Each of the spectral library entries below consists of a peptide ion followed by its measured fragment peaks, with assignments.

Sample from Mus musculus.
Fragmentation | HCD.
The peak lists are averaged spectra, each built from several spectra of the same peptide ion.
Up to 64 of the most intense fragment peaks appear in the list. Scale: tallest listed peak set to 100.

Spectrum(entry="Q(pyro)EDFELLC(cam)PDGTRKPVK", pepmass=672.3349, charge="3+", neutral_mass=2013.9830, mzs=[579.31, 997.58, 692.39, 499.29, 635.85, 756.91, 356.11, 475.18, 277.12, 235.11, 503.18, 785.50, 632.22, 570.30, 392.14, 747.91, 241.08, 274.12, 1157.61, 490.29, 343.23, 243.13, 393.25, 199.18, 851.47, 506.26, 980.57, 387.21, 745.30, 147.11, 869.48, 227.18, 979.57, 263.10, 830.46, 390.20, 457.17, 614.21, 900.54, 373.12, 986.57, 215.14, 683.89, 683.39, 249.12, 515.26, 213.09, 246.13, 561.79, 356.21, 257.09, 1011.50, 655.34, 626.84, 639.39, 684.38, 887.96, 657.40, 426.74, 426.24, 516.26, 373.21, 338.21, 485.17], intensities=[100.0, 87.0, 75.3, 65.4, 59.8, 49.6, 48.8, 44.7, 35.1, 32.9, 32.9, 31.2, 31.0, 23.3, 20.4, 20.3, 19.8, 16.9, 16.6, 12.7, 12.3, 12.2, 11.0, 10.0, 9.8, 9.8, 9.8, 9.6, 9.3, 8.7, 8.7, 8.6, 8.6, 8.5, 8.4, 7.5, 7.4, 7.1, 7.0, 7.0, 7.0, 6.9, 6.8, 6.3, 6.0, 5.9, 5.9, 5.6, 5.6, 5.5, 5.4, 5.2, 5.1, 4.9, 4.6, 4.5, 4.4, 4.1, 4.0, 4.0, 3.9, 3.8, 3.7, 3.7], ann=["y10(2+)", "y9", "y12(2+)", "y9(2+)", "y11(2+)", "y13(2+)", "b3", "a4", "internal FE", "internal DF-28", "b4", "y7", "b5", "y10-18(2+)", "internal EDF", "y13-18(2+)", "b2", "internal LC(cam)", "y10", "y9-18(2+)", "y3", "internal EL", "y7(2+)", "internal LL-28", "", "", "y9-18+i", "internal LLC(cam)", "b6", "y1", "", "internal LL", "y9-18", "internal DF", "", "internal FEL", "", "b5-18", "", "internal C(cam)PD", "", "internal EL-28", "y12-18(2+)+i", "y12-18(2+)", "internal FE-28", "", "a2", "internal LC(cam)-28", "", "internal ELL", "", "", "", "y11-18(2+)", "", "", "y15(2+)", "", "", "", "internal ELLC(cam)", "", "internal ELL-18", "b4-18"])
Estimated confidence: firm, 99%

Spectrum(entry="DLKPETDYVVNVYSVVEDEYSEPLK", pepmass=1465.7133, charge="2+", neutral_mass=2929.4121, mzs=[357.25, 1557.73, 1770.84, 1869.91, 1208.56, 2032.98, 1394.67, 2574.18, 2133.04, 705.31, 1288.10, 865.43, 1656.80, 1061.51, 1109.50, 443.18, 980.46, 804.37, 799.39, 2032.01, 1373.70, 1947.00, 1956.02, 1145.62, 2033.94, 1435.75, 2132.05, 1160.58, 1409.20, 1968.98, 1457.22, 736.39, 606.24, 1307.64, 1516.77, 1515.29, 1955.04, 573.32, 1434.77, 2134.99, 1352.15, 1251.67, 1287.61, 1658.82, 1274.63, 1017.48, 1946.04, 962.44, 1351.66, 1018.47, 1408.72, 1146.60, 1970.93, 918.42, 2066.99, 2260.13, 2248.07, 1364.71, 677.31, 1536.75, 2349.11, 1200.66, 227.10, 833.41], intensities=[100.0, 96.5, 75.0, 60.5, 54.1, 52.6, 49.5, 42.9, 42.1, 36.1, 34.3, 33.5, 33.0, 31.9, 31.8, 31.4, 31.3, 30.5, 29.9, 29.1, 28.7, 28.5, 28.3, 27.6, 27.3, 27.2, 27.1, 27.0, 25.7, 25.1, 24.5, 24.3, 24.3, 23.2, 23.0, 22.4, 22.4, 22.2, 22.2, 21.6, 21.0, 20.0, 19.3, 18.9, 18.7, 17.4, 17.4, 16.9, 16.7, 16.5, 16.1, 16.1, 16.0, 15.1, 15.0, 14.6, 14.5, 14.2, 14.1, 14.1, 14.0, 13.9, 13.8, 13.7], ann=["y3", "y13", "y15", "y16", "y10", "", "y12", "b22", "y18+i", "internal PETDYV", "", "y7", "y14", "b9", "y9", "internal PETD", "y8", "", "b7", "", "b12", "", "", "", "", "", "y18", "b10", "", "y17", "p-17(2+)", "y6", "internal PETDY", "y11", "", "", "", "y5", "", "", "y23(2+)+i", "", "", "", "b11", "", "", "b8", "y23(2+)", "", "", "", "", "", "", "", "", "", "", "b13", "", "", "internal PE", ""])
Estimated confidence: firm, 99%

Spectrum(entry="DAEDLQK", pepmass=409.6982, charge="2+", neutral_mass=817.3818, mzs=[187.14, 159.08, 86.10, 129.10, 187.07, 147.11, 605.28, 101.07, 258.14, 88.04, 102.06, 74.06, 218.15, 141.07, 84.08, 84.04, 215.14, 632.32, 130.09, 503.28, 587.27, 275.17, 245.08, 388.26, 329.18, 257.16, 241.08, 614.31, 143.12, 476.23, 173.09, 347.19, 99.06, 201.09, 242.15, 201.12, 240.13, 169.06, 259.09, 370.12, 169.13, 718.36, 357.18, 229.12, 70.07, 358.16, 340.15, 227.07, 388.13, 142.12, 131.12, 316.11, 458.22, 312.15, 353.22, 615.30, 239.15, 231.10, 270.11, 200.14, 431.14, 96.04, 243.13, 142.05], intensities=[100.0, 98.4, 39.2, 27.0, 26.2, 25.8, 24.4, 22.4, 18.9, 18.2, 18.1, 17.2, 16.7, 15.9, 14.9, 14.5, 14.2, 14.0, 13.6, 13.1, 10.6, 10.0, 8.5, 8.2, 7.8, 7.2, 7.0, 6.3, 6.2, 6.2, 6.0, 6.0, 5.8, 5.6, 5.4, 5.1, 5.0, 4.8, 4.8, 4.6, 4.3, 4.1, 4.0, 4.0, 3.9, 3.7, 3.6, 3.3, 3.2, 3.1, 2.9, 2.6, 2.6, 2.5, 2.5, 2.4, 2.4, 2.2, 2.2, 2.1, 2.1, 2.1, 2.0, 1.4], ann=["", "a2", "Imm-L/I", "y1-18", "b2", "y1", "", "Imm-Q", "y2-17", "a1", "Imm-E", "", "", "", "Imm-K-17", "Imm-E-18", "", "y5", "y1-17", "y4", "", "y2", "internal ED", "y3", "", "y2-18", "", "y5-18", "", "", "internal AE-28", "", "", "internal AE", "internal LQ", "internal DL-28", "", "b2-18", "", "", "", "", "internal DLQ", "internal DL", "", "internal EDL", "internal EDL-18", "internal ED-18", "", "", "", "b3", "", "", "", "", "", "", "", "", "b4", "", "", ""])
Estimated confidence: firm, 99%

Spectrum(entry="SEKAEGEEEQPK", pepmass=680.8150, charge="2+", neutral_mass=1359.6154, mzs=[129.10, 244.16, 1016.45, 945.42, 816.37, 572.78, 189.09, 416.21, 110.07, 226.15, 398.20, 147.11, 217.08, 240.13, 355.20, 545.25, 630.30, 501.26, 1144.55, 372.22, 773.30, 901.38, 102.06, 130.09, 284.17, 1117.46, 927.40, 354.21, 316.11, 155.12, 427.15, 101.07, 564.26, 631.27, 345.18, 171.08, 259.09, 175.12, 304.16, 329.18, 387.15, 126.05, 101.11, 258.11, 327.17, 154.05, 445.16, 200.14, 1118.44, 466.23, 258.14, 156.08, 241.08, 644.29, 187.07, 654.30, 556.20, 380.19, 484.24, 759.35, 672.31, 409.14, 645.23, 369.14], intensities=[100.0, 37.2, 29.4, 21.8, 20.0, 17.3, 14.2, 14.1, 10.3, 9.6, 9.2, 9.0, 7.7, 7.5, 6.6, 5.8, 5.6, 5.6, 5.6, 5.3, 4.8, 4.6, 4.6, 4.4, 4.1, 4.0, 4.0, 3.8, 3.6, 3.6, 3.5, 3.5, 3.4, 3.4, 3.3, 3.0, 1.9, 1.9, 1.9, 1.8, 1.6, 1.6, 1.5, 1.5, 1.5, 1.4, 1.4, 1.4, 1.4, 1.4, 1.3, 1.3, 1.3, 1.2, 1.2, 1.2, 1.1, 1.1, 1.1, 1.1, 1.1, 1.1, 1.1, 1.1], ann=["y1-18", "y2", "y9", "y8", "y7", "y10(2+)", "a2", "b4", "", "y2-18", "b4-18", "y1", "b2", "internal EK-18", "y3-17", "b5", "y5", "y4", "y10", "y3", "", "", "Imm-E", "y1-17", "", "b10", "y8-18", "y3-18", "internal EGE", "", "", "Imm-Q", "y10-17(2+)", "", "b3", "", "internal EE", "", "", "internal EKA", "internal EEQ", "", "Imm-K", "internal EQ", "b3-18", "", "internal EGEE", "internal KA", "b10+i", "", "internal EK", "", "internal EE-18", "", "internal EG", "", "", "", "y4-17", "y6", "", "", "", "internal EEQ-18"])
Estimated confidence: firm, 99%

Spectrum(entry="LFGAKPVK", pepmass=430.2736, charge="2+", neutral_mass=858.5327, mzs=[86.10, 120.08, 233.16, 343.23, 129.10, 599.39, 147.11, 84.08, 746.45, 130.09, 197.13, 169.13, 325.22, 200.14, 261.16, 453.28, 471.33, 86.09, 246.18, 70.07, 373.73, 205.10, 199.18, 257.16, 120.07, 354.21, 318.18, 404.23, 542.37, 425.29, 468.24, 72.08, 276.13], intensities=[100.0, 61.6, 38.4, 36.6, 35.0, 29.7, 14.8, 11.9, 10.3, 7.9, 5.5, 5.3, 5.1, 4.2, 4.2, 3.9, 3.2, 3.1, 2.6, 2.3, 2.2, 2.2, 2.2, 2.1, 2.0, 2.0, 1.9, 1.9, 1.6, 1.6, 1.5, 1.3, 1.1], ann=["Imm-L/I", "Imm-F", "a2", "y3", "y1-18", "y6", "y1", "Imm-K-17", "y7", "y1-17", "internal PV", "internal PV-28", "y3-18", "internal AK", "b2", "", "y4", "", "y2", "Imm-P", "y7(2+)", "internal FG", "", "internal GAK", "", "internal GAKP", "b3", "internal FGAK", "y5", "", "", "Imm-V", "internal FGA"])
Estimated confidence: firm, 99%